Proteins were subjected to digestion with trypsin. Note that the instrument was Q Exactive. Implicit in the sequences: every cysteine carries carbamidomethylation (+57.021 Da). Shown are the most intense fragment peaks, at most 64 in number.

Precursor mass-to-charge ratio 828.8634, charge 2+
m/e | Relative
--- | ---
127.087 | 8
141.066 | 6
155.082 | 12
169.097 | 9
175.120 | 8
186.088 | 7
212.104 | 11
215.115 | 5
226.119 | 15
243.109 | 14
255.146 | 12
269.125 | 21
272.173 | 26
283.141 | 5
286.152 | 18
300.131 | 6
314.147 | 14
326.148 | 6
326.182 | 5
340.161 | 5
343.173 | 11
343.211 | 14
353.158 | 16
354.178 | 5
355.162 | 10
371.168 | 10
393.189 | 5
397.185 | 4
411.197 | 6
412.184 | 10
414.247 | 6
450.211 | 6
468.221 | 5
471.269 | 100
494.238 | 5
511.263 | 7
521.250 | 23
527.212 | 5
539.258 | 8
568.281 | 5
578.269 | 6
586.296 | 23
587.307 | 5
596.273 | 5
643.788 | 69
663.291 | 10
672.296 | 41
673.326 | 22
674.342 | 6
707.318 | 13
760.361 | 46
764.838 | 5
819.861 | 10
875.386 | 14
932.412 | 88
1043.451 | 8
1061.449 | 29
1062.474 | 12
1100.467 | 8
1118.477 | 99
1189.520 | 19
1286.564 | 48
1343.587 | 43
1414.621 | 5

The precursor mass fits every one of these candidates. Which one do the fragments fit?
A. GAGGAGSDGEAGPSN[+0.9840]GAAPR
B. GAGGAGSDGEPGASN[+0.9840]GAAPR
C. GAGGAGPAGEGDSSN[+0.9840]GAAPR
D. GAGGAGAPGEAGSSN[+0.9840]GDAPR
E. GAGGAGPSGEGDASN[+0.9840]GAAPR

Candidate C. A count of matched b and y ions gives 17 for A, 17 for B, 25 for C, 18 for D and 19 for E.

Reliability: confident
Peak labels: int. GP-CO at 127.087, int. GP at 155.082, int. PA at 169.097, y1 at 175.120, b3 at 186.088, a4 at 215.115, int. AGP at 226.119, b4 at 243.109, y2-NH3 at 255.146, y2 at 272.173, int. GAGP at 283.141, a5 at 286.152, b5 at 314.147, y3-NH3 at 326.182, a6 at 343.173, y3 at 343.211, b6-H2O at 353.158, int. PAGE at 355.162, b6 at 371.168, int. PAGEG at 412.184, y4 at 414.247, b7-H2O at 450.211, b7 at 468.221, y5 at 471.269, a8 at 511.263, b8-H2O at 521.250, int. PAGEGD at 527.212, b8 at 539.258, b9-H2O at 578.269, y6 at 586.296, y14++ at 643.788, y15-H2O++ at 663.291, y15++ at 672.296, y7 at 673.326, b10-H2O at 707.318, y8 at 760.361, y18++ at 764.838, precursor-H2O++ at 819.861, y9 at 875.386, y10 at 932.412, y11-H2O at 1043.451, y11 at 1061.449, y12-H2O at 1100.467, y12 at 1118.477, y13 at 1189.520, y14 at 1286.564, y15 at 1343.587, y16 at 1414.621